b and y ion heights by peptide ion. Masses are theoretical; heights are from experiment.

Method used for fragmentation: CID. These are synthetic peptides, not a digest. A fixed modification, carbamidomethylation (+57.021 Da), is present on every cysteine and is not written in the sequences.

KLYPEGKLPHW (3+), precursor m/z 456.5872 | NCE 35
203.128 2 b3(2+)
205.097 15 y1
242.186 2 b2
276.650 2 y4(2+)
340.698 2 y5(2+)
342.156 9 y2
369.208 100 y6(2+)
405.250 5 b3
439.209 15 y3
482.256 30 y8(2+)
502.302 2 b4
552.293 11 y4
563.788 39 y9(2+)
582.332 89 b10(2+)
620.330 25 y10(2+)
631.345 31 b5
688.366 2 b6
737.409 3 y6
816.461 1 b7
963.505 4 y8

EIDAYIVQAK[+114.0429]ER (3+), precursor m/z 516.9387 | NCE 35
243.134 1 b2
273.653 2 y3(2+)
304.162 2 y2
309.172 8 y4(2+)
373.201 19 y5(2+)
422.735 44 y6(2+)
479.277 100 y7(2+)
546.299 6 y3
560.809 68 y8(2+)
596.328 18 y9(2+)
617.337 3 y4
653.841 51 y10(2+)
687.849 4 b11(2+)
705.345 1 b6
745.395 2 y5

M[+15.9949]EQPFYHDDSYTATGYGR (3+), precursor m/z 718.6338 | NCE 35
232.140 2 y2
277.085 12 b2
363.182 1 y7(2+)
395.204 8 y3
405.144 25 b3
444.714 2 y8(2+)
452.225 52 y4
475.197 3 b7(2+)
532.711 4 b8(2+)
553.273 67 y5
590.224 10 b9(2+)
624.310 49 y6
633.740 18 b10(2+)
649.265 4 b5
671.787 14 y12(2+)
725.358 31 y7
753.318 5 y13(2+)
765.796 32 b12(2+)
801.314 30 b13(2+)
812.328 7 b6
826.852 4 y14(2+)
851.838 28 b14(2+)
875.379 100 y15(2+)
880.349 5 b15(2+)
888.421 9 y8
939.408 12 y16(2+)
949.387 1 b7
961.881 3 b16(2+)
975.453 5 y9
990.391 2 b17(2+)
1003.929 3 y17(2+)
1064.414 1 b8
1090.480 3 y10
1179.441 3 b9
1205.507 3 y11
1266.473 4 b10
1429.536 4 b11

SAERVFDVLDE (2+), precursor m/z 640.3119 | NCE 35
263.087 39 y2
376.171 32 y3
444.220 5 b4
452.730 16 b8(2+)
475.240 10 y4
509.272 10 b9(2+)
543.289 12 b5
561.277 3 y9(2+)
566.785 65 b10(2+)
590.267 21 y5
596.796 2 y10(2+)
690.357 38 b6
737.335 7 y6
805.384 22 b7
836.404 3 y7
904.452 100 b8
1017.536 93 b9
1132.563 19 b10

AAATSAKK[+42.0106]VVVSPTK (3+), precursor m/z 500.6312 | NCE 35
214.119 3 b3
315.166 5 b4
345.213 2 y3
365.229 1 y7(2+)
386.222 4 b8(2+)
432.245 6 y4
435.756 17 b9(2+)
450.282 1 y8(2+)
485.290 21 b10(2+)
514.329 3 y9(2+)
531.314 32 y5
534.824 4 b11(2+)
549.848 7 y10(2+)
593.364 19 y11(2+)
630.382 19 y6
643.888 16 y12(2+)
679.406 100 y13(2+)
714.925 7 y14(2+)
729.451 2 y7
771.436 3 b8
870.504 5 b9

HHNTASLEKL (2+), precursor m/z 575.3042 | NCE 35
260.197 20 y2
275.125 31 b2
324.646 2 b6(2+)
330.700 1 y6(2+)
381.188 2 b7(2+)
389.168 7 b3
445.709 15 b8(2+)
490.216 3 b4
502.324 7 y4
506.775 100 y9(2+)
509.757 37 b9(2+)
561.253 12 b5
589.356 5 y5
648.285 6 b6
660.393 3 y6
761.369 29 b7
875.483 55 y8
890.411 81 b8
1012.542 10 y9
1018.506 2 b9

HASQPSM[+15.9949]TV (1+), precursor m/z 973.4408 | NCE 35
296.135 1 b3
366.169 1 y3
424.194 42 b4
453.201 2 y4
550.254 100 y5
608.279 7 b6
678.313 10 y6
755.314 17 b7
765.345 20 y7
836.382 5 y8
856.362 20 b8

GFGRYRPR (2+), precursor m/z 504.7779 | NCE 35
175.119 23 y1
205.097 5 b2
262.119 5 b3
272.172 55 y2
369.196 27 b6(2+)
374.222 9 y5(2+)
402.733 23 y6(2+)
418.220 73 b4
428.273 36 y3
476.267 100 y7(2+)
581.283 18 b5
591.336 50 y4
737.384 64 b6
747.437 9 y5
834.437 27 b7

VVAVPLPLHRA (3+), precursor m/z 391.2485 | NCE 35
199.144 9 b2
270.181 1 b3
297.180 4 y5(2+)
369.250 3 b4
383.215 1 y3
402.248 16 y7(2+)
451.782 5 y8(2+)
487.301 100 y9(2+)
536.835 6 y10(2+)
593.352 4 y5

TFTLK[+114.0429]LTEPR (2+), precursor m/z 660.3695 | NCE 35
249.123 9 b2
272.172 100 y2
350.171 8 b3
401.214 47 y3
409.742 1 b6(2+)
429.246 13 y6(2+)
460.266 2 b7(2+)
463.255 4 b4
485.788 19 y7(2+)
502.262 57 y4
536.311 70 y8(2+)
573.314 14 b9(2+)
609.846 6 y9(2+)
615.346 70 y5
705.393 30 b5
818.477 31 b6
857.484 46 y6
919.525 43 b7
970.568 17 y7
1048.567 83 b8
1071.616 21 y8
1145.620 3 b9

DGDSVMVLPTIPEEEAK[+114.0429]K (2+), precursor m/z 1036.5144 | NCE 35
474.183 1 b5
589.330 3 y4
605.224 3 b6
628.330 2 y10(2+)
684.872 1 y11(2+)
704.292 10 b7
718.373 2 y5
799.927 10 y13(2+)
817.376 15 b8
892.977 1 y15(2+)
944.468 32 y7
979.001 4 y17(2+)
1015.477 1 b10
1057.552 2 y8
1128.561 4 b11
1158.600 2 y9
1255.653 100 y10
1368.737 35 y11
1467.805 7 y12
1598.846 4 y13

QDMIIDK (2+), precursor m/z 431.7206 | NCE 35
147.113 6 y1
244.093 17 b2
262.140 43 y2
310.178 4 y5(2+)
367.691 2 y6(2+)
375.224 100 y3
488.308 24 y4
601.301 2 b5
619.348 38 y5
716.328 4 b6
734.375 4 y6